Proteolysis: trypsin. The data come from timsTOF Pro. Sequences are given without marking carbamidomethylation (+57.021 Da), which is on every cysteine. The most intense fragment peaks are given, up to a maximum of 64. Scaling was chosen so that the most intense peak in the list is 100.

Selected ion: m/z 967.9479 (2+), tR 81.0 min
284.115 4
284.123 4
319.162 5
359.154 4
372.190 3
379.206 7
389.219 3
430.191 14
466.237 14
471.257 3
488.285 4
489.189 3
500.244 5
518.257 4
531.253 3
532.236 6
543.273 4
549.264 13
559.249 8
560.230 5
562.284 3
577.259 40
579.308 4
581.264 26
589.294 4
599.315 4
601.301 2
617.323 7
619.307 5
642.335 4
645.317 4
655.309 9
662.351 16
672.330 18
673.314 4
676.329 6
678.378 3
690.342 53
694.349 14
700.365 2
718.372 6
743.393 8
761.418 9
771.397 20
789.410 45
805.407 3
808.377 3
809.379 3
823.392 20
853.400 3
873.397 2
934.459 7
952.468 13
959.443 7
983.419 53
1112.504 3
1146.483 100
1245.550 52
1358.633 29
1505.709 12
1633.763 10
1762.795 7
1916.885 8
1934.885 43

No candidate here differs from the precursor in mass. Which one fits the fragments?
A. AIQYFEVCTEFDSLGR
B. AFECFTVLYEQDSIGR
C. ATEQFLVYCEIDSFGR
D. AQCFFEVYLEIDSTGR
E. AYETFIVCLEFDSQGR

Pick C, ATEQFLVYCEIDSFGR.

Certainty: almost certain
What each peak is: 284.123 is b3-H2O+, 359.154 is internal TEQ, 379.206 is y3+, 389.219 is internal QFL, 430.191 is b4+, 466.237 is y4+, 488.285 is internal QFLV, 518.257 is internal EQFL, 549.264 is a5+, 559.249 is b5-H2O+, 560.230 is b5-NH3+, 577.259 is b5+, 581.264 is y5+, 662.351 is a6+, 672.330 is b6-H2O+, 673.314 is b6-NH3+, 690.342 is b6+, 694.349 is y6+, 761.418 is a7+, 771.397 is b7-H2O+, 789.410 is b7+, 808.377 is y13-H2O++, 823.392 is y7+, 873.397 is y14-NH3++, 934.459 is b8-H2O+, 952.468 is b8+, 983.419 is y8+, 1112.504 is b9+, 1146.483 is y9+, 1245.550 is y10+, 1358.633 is y11+, 1505.709 is y12+, 1633.763 is y13+, 1762.795 is y14+, 1934.885 is prec+